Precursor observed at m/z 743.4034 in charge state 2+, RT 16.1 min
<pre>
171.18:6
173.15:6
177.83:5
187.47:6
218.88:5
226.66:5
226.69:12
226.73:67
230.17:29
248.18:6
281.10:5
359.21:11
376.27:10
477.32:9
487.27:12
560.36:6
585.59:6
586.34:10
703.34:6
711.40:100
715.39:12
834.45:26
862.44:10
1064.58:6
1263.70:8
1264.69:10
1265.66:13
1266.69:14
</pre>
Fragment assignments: 376.27 [y1 +K[+229.1629]], 477.32 [y2 +T], 359.21 [b1 +[+229.1629]-E], 487.27 [b2 +Q], 586.34 [b3 +V], 715.39 [b4 +E], 862.44 [b5 +F], 560.36 [y3-CH4SO], 834.45 [a5], 711.40 [parent-CH4SO^2+], 230.17 [cleaved tag]
Suggested sequence: [+229.1629]-EQVEFM[+15.9949]TK[+229.1629]
Estimated probability: 99%
Mods: a TMT 6/10/11-plex tag on the N-terminus, oxidation on M6 and a TMT 6/10/11-plex tag on K8; Molecular formula: C60[13C]8H110N12[15N]2O20S; Bond coverage: 7 of 7; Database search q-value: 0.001; Precursor neutral mass: 1484.792 Da; Residues whose order the peaks leave open: none

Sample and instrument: organism=Arabidopsis thaliana. Recorded for this sample: material: whole seedlings. The protease here was trypsin. How were the spectra acquired? On Q Exactive, using HCD.